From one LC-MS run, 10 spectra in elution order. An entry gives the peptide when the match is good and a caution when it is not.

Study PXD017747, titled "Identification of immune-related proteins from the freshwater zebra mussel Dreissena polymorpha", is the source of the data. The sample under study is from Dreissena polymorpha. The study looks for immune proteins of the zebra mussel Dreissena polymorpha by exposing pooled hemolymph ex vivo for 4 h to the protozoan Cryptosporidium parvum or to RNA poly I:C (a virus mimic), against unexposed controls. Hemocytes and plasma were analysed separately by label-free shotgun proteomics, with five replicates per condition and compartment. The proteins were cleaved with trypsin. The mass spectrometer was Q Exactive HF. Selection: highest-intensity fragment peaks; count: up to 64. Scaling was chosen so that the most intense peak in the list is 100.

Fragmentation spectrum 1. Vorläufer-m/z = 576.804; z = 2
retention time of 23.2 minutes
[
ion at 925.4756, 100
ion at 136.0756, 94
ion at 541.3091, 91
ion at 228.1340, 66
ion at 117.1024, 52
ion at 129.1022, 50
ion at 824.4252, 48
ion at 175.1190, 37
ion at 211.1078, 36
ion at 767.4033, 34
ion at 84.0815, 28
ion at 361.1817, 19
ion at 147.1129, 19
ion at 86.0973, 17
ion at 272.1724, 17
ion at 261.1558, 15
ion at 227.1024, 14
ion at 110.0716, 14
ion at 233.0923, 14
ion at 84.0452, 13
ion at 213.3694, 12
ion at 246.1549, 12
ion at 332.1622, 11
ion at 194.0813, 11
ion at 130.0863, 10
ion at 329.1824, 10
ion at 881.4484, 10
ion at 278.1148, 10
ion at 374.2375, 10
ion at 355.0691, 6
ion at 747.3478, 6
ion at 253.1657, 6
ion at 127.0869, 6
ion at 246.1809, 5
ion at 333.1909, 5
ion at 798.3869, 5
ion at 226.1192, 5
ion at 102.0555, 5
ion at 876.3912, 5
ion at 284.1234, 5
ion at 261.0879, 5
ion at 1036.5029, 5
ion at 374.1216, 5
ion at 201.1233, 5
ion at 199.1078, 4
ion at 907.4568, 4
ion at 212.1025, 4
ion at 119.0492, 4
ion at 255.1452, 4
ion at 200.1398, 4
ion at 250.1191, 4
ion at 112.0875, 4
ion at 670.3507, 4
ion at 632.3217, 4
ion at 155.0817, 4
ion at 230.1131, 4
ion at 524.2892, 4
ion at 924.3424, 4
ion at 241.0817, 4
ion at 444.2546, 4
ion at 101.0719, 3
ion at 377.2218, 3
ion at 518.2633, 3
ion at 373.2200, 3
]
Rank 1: VQTGPEPATPR, 99%
Fragment ions:
ion	m/z
E-H2O immonium	84.0452
Q immonium	101.0719
E immonium	102.0555
R-NH3 immonium	112.0875
internal GP-CO	127.0869
internal GP	155.0817
y1+	175.1190
internal TP	199.1078
a2+	200.1398
b2-NH3+	211.1078
internal QT-H2O	212.1025
internal PE	227.1024
b2+	228.1340
internal QT	230.1131
y2-NH3+	255.1452
y2+	272.1724
internal GPE	284.1234
b3+	329.1824
y3+	373.2200
y4+	444.2546
y10-H2O++	518.2633
y5-NH3+	524.2892
y5+	541.3091
y6+	670.3507
y7+	767.4033
y8+	824.4252
y9-H2O+	907.4568
y9+	925.4756
y10-NH3+	1036.5029

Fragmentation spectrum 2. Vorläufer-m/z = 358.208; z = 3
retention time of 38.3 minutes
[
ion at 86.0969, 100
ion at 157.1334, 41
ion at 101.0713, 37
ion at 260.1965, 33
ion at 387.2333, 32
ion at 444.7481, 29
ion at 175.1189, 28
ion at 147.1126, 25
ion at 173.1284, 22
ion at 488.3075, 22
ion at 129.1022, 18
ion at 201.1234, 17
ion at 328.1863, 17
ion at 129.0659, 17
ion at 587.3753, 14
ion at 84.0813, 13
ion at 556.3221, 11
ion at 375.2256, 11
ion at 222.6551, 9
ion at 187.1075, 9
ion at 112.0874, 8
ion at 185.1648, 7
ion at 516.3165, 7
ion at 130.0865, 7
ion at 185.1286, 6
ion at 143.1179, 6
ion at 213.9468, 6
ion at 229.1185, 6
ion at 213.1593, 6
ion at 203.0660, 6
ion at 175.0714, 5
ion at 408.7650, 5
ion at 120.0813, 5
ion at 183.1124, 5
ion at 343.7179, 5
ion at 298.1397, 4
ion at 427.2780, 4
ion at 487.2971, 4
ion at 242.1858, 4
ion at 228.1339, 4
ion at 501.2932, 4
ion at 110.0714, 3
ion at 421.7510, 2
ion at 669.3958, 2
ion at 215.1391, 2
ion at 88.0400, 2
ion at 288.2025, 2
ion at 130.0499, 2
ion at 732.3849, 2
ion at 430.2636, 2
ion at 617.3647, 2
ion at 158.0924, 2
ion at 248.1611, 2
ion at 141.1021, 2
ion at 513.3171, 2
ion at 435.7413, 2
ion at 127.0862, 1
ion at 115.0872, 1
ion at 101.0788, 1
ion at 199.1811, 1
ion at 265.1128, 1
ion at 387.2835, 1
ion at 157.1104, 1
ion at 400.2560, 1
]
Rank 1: ALRDAK[+43.0058]LDK, 80%; else ALRDAK[+43.0058]DLK, 10%; else ALDSLELRR, 10%
Fragment ions (best match):
ion	m/z
K-NH3 immonium	84.0813
L/I immonium	86.0969
D immonium	88.0400
R-NH3 immonium	112.0874
y1-H2O+	129.1022
y1-NH3+	130.0865
y1+	147.1126
a2+	157.1334
b2+	185.1286
y3+	375.2256
y7-H2O++	435.7413
y7++	444.7481
y8++	501.2932
y5+	617.3647
y6+	732.3849

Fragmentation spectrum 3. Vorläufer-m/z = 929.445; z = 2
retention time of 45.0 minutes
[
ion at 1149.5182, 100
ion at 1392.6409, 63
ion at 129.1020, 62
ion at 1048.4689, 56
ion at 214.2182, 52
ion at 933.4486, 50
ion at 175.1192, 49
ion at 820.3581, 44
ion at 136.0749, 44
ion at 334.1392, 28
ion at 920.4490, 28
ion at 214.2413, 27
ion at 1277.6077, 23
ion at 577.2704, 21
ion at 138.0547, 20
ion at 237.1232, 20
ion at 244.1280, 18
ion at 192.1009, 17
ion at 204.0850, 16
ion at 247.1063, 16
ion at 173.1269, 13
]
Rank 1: YTSLDKTDINEC[+57.0215]LER as its M+1 isotope, 99%
Fragment ions:
ion	m/z
Y immonium	136.0749
y1+	175.1192
a2+	237.1232
internal DK	244.1280
b2-H2O+	247.1063
b3-H2O+	334.1392
y4+	577.2704
y6+	820.3581
y7+	933.4486
y8+	1048.4689
y9+	1149.5182
y10+	1277.6077
y11+	1392.6409

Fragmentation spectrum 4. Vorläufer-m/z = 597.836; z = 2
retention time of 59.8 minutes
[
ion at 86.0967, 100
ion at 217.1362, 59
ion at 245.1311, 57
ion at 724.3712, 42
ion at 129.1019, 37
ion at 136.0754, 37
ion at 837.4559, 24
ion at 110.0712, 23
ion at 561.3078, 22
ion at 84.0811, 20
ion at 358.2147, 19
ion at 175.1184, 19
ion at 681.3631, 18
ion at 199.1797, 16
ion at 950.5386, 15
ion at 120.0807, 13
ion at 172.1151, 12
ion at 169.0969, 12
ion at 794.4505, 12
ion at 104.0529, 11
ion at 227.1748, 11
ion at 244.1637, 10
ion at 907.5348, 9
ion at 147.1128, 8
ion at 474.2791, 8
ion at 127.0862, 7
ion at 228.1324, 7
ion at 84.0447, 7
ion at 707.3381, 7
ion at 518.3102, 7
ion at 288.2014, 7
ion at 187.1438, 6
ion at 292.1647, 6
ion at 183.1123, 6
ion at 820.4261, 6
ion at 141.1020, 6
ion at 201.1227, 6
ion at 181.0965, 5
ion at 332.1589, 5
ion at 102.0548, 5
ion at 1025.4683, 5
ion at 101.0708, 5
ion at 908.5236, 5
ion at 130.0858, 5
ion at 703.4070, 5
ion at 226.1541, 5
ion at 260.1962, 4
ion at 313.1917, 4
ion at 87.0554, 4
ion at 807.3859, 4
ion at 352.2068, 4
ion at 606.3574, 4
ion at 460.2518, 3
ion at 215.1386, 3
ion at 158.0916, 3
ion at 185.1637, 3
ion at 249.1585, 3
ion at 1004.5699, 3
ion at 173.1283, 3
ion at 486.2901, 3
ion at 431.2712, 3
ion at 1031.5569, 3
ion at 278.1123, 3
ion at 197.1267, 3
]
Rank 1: MLLLYSGK[+43.0058]AR, 90%
Fragment ions:
ion	m/z
L/I immonium	86.0967
M immonium	104.0529
Y immonium	136.0754
y1-NH3+	158.0916
y1+	175.1184
internal LL-CO	199.1797
a2+	217.1362
internal LL	227.1748
b2+	245.1311
b3+	358.2147
y4+	474.2791
y5+	561.3078
y6-NH3+	707.3381
y6+	724.3712
y7-NH3+	820.4261
y7+	837.4559
y8+	950.5386

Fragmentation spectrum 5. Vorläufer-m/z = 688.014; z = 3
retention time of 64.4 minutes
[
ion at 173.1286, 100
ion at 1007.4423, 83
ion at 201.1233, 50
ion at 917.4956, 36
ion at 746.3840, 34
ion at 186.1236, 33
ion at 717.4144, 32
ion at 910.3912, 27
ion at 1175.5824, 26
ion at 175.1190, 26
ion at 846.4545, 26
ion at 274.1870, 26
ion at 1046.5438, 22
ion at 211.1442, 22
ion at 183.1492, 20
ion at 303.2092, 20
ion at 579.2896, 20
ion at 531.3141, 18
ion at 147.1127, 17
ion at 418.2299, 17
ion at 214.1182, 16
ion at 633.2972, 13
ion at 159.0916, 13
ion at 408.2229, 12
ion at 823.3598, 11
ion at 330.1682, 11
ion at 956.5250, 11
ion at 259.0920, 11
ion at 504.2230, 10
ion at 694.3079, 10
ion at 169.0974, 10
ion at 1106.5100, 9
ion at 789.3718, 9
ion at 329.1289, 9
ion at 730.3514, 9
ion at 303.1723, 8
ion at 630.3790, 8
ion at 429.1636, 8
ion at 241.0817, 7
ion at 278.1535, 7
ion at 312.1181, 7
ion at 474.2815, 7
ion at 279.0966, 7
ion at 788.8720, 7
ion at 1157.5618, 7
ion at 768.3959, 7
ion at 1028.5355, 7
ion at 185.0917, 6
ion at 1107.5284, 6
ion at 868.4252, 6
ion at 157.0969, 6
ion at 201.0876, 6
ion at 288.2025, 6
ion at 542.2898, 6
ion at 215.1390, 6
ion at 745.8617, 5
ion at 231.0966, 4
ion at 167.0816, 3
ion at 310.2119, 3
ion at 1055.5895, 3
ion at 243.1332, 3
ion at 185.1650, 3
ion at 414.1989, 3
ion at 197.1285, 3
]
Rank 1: FGKN[+0.9840]GGAIPIVPSEDFEQR, 90%
Fragment ions:
ion	m/z
y1+	175.1190
internal PIV	310.2119
internal PSED	429.1636
y8++	504.2230
y4+	579.2896
b7+	633.2972
y5+	694.3079
b8+	746.3840
y6+	823.3598
y7+	910.3912
b10+	956.5250
y8+	1007.4423
b11+	1055.5895
y9+	1106.5100

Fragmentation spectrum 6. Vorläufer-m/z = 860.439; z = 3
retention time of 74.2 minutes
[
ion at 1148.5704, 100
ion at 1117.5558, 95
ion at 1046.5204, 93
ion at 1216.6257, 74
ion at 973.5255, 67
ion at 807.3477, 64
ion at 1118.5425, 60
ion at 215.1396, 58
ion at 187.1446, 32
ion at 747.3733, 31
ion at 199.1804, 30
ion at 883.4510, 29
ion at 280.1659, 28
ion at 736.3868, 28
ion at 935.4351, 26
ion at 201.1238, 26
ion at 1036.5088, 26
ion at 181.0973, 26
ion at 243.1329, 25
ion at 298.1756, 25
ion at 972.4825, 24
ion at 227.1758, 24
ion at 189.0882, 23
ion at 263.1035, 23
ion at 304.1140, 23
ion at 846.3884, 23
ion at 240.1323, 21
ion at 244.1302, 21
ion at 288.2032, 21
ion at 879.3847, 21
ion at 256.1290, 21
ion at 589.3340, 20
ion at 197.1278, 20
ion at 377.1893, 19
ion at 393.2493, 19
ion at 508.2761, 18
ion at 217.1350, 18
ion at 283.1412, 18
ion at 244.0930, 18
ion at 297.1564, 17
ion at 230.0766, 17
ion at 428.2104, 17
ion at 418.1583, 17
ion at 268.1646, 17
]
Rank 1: TSDNADKFGKPTVVAYFEVDFVK as its M+2 isotope, 99%
Fragment ions:
ion	m/z
b2+	189.0882
y3++	197.1278
internal PTV-H2O	280.1659
internal PTV	298.1756
b3+	304.1140
y3+	393.2493
b4+	418.1583
y4+	508.2761
y5-H2O+	589.3340
y6+	736.3868
b8+	879.3847
y7+	883.4510
y8+	1046.5204
y9+	1117.5558
y10+	1216.6257

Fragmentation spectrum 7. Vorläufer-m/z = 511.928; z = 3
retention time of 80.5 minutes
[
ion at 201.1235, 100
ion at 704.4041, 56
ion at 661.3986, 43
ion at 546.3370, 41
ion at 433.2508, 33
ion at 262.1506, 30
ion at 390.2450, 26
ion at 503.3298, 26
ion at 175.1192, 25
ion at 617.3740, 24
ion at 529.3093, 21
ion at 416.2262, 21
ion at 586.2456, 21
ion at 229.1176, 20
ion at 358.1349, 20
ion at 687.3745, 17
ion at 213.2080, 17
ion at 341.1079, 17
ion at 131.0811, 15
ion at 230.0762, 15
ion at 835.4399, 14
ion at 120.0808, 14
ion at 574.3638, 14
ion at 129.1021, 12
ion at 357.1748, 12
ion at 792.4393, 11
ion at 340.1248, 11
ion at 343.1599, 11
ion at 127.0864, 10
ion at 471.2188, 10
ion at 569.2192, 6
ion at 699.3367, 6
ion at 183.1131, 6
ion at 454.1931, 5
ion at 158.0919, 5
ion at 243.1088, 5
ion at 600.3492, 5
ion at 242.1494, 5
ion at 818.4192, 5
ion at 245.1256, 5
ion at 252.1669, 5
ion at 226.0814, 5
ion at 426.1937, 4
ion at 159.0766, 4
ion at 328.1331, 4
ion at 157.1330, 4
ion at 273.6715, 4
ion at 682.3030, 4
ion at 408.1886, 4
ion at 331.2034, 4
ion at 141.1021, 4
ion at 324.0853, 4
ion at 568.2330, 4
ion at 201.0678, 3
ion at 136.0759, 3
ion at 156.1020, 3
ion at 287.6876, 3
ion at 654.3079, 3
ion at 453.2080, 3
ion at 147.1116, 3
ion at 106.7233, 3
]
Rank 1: no peptide assigned

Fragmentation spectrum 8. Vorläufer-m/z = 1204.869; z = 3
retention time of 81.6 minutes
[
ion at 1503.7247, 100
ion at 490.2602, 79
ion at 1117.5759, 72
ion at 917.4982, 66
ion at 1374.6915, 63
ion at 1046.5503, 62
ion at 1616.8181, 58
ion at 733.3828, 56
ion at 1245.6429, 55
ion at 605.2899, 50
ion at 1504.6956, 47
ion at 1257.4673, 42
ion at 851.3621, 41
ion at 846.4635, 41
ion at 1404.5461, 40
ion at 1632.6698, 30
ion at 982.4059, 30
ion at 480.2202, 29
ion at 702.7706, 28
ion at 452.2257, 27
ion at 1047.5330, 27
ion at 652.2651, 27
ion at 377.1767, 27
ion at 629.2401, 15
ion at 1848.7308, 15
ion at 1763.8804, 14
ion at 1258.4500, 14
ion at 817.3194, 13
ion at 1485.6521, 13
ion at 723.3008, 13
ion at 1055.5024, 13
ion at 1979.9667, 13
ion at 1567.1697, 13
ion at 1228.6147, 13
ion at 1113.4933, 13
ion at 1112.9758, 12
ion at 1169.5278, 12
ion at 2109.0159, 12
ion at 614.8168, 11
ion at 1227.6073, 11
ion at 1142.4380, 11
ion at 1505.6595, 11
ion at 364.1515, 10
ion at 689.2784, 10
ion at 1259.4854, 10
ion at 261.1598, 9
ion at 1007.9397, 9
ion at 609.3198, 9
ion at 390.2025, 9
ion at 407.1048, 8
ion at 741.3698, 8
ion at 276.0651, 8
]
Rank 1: VADGHGDAQMC[+57.0215]DFVESEFLEEQAEAIKDLSDR as its M+1 isotope, 99%
Fragment ions:
ion	m/z
internal FL	261.1598
internal C[+57.0215]D	276.0651
internal SEF	364.1515
y3+	377.1767
internal EFL	390.2025
internal MC[+57.0215]D	407.1048
a5+	452.2257
b5+	480.2202
y4+	490.2602
y5+	605.2899
y11-NH3++	614.8168
b12++	629.2401
b7+	652.2651
b13++	702.7706
b8+	723.3008
y6+	733.3828
y7+	846.4635
b9+	851.3621
y8+	917.4982
b10+	982.4059
y9+	1046.5503
y10+	1117.5759
b11+	1142.4380
y11-NH3+	1228.6147
y11+	1245.6429
b12+	1257.4673
y12+	1374.6915
b13+	1404.5461
y13+	1503.7247
y14+	1616.8181
b15+	1632.6698
y15+	1763.8804
b17+	1848.7308
y17+	1979.9667
y18+	2109.0159

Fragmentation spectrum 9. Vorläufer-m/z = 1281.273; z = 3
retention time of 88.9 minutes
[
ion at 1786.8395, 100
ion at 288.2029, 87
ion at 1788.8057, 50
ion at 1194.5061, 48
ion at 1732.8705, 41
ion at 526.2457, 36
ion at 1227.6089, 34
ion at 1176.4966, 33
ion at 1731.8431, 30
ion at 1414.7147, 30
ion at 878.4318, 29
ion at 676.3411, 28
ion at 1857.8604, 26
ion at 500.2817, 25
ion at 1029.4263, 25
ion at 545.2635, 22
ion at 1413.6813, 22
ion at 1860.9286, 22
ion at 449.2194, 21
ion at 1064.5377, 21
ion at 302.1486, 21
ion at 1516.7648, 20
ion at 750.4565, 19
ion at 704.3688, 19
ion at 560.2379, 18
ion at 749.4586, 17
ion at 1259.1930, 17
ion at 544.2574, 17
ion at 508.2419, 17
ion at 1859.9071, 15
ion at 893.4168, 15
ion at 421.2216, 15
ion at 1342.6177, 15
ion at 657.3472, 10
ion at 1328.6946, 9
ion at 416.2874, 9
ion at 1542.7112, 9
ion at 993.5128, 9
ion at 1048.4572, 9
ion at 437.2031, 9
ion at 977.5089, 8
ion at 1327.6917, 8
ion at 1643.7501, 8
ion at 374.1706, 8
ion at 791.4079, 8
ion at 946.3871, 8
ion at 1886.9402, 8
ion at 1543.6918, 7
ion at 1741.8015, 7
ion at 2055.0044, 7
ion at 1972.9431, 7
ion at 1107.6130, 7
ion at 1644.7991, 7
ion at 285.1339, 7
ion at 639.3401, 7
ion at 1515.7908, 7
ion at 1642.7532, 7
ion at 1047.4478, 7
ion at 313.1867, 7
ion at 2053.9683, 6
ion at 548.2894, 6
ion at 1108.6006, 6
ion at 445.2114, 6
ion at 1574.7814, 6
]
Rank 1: FHTASDTDATFPFGFVQLAPFEADYSVSSGFPDIR as its M+2 isotope, 99%
Fragment ions:
ion	m/z
b2+	285.1339
y2+	288.2029
internal PFG	302.1486
internal QLA	313.1867
internal PFE	374.1706
internal YSVS	437.2031
internal APFE	445.2114
internal FPFG	449.2194
y4+	500.2817
b5-H2O+	526.2457
b5+	544.2574
b5+ M+1	545.2635
internal PFGFV	548.2894
internal PFEAD	560.2379
internal PFGFVQ	676.3411
y6+	704.3688
y7+	791.4079
y8+	878.4318
b9+	946.3871
y9+	977.5089
b10-H2O+	1029.4263
b10+	1047.4478
b10+ M+1	1048.4572
y10+	1064.5377
b11-H2O+	1176.4966
b11+	1194.5061
y11+	1227.6089
y12+	1342.6177
y13+	1413.6813
y14+	1542.7112
b16+	1741.8015
y16+	1786.8395
y17+	1857.8604
b19+	2053.9683

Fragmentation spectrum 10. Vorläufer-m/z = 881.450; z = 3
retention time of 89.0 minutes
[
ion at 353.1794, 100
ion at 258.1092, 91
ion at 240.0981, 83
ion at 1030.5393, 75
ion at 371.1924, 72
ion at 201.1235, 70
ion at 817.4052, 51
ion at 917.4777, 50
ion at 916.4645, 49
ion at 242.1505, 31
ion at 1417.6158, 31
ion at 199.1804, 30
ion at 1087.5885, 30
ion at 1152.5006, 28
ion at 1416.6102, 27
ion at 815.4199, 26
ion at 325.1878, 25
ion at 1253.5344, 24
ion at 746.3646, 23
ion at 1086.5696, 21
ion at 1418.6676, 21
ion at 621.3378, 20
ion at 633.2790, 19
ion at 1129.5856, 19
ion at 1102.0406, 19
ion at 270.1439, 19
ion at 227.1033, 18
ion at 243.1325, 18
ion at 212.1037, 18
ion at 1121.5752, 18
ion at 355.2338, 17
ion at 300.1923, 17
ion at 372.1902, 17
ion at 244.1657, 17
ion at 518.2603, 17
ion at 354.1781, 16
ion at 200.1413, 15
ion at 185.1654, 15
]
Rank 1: ISVN[+0.9840]AVESYTGTAFLGIVAIDENQK as its M+2 isotope, 85%; else ISVNAVESYTGTAFLGIVAIDENQK as its M+3 isotope, 5%
The extra dalton could be deamidation or an isotope peak.
Fragment ions (best match):
ion	m/z
b2+	201.1235
b3+	300.1923
y3-NH3+	372.1902
y4+	518.2603
y5+	633.2790
y6+	746.3646
y7+	817.4052
y8+	916.4645
y10+	1086.5696